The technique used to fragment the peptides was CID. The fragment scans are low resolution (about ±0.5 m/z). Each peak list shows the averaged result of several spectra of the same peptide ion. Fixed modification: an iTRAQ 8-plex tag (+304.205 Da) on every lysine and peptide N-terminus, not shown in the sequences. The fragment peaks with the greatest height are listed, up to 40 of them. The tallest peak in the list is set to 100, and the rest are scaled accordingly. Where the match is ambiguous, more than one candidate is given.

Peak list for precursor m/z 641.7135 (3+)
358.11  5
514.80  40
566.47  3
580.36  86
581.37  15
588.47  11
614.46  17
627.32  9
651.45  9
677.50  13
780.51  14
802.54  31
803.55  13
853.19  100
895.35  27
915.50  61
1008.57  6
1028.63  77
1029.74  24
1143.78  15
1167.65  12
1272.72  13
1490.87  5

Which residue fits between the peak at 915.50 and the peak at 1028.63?
Gap 113.13: leucine or isoleucine (L/I), residue mass 113.08.

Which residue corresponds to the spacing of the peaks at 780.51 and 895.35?
The interval measures 114.84 and matches aspartate (D), residue mass 115.03.

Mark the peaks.
580.36 -> y2 +EK | 651.45 -> y3 +A | 780.51 -> y4 +E | 895.35 -> y5 +D | 1008.57 -> y6 +L | 588.47 -> b3 +LVA | 802.54 -> b5 +DV | 915.50 -> b6 +L | 1028.63 -> b7 +L | 514.80 -> b7^2 | 1143.78 -> b8 +D | 1272.72 -> b9 +E | 581.37 -> y2 isotope | 803.55 -> b5 isotope | 1029.74 -> b7 isotope

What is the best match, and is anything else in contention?
LVADVLLDEAEK, probability 0.99

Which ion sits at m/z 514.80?
At m/z 514.80 the ion is b7^2, which denotes the first 7 residues (LVADVLL), charge 2+.

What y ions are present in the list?
y2, y3, y4, y5 and y6.

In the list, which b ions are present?
b3, b5, b6, b7, b8 and b9.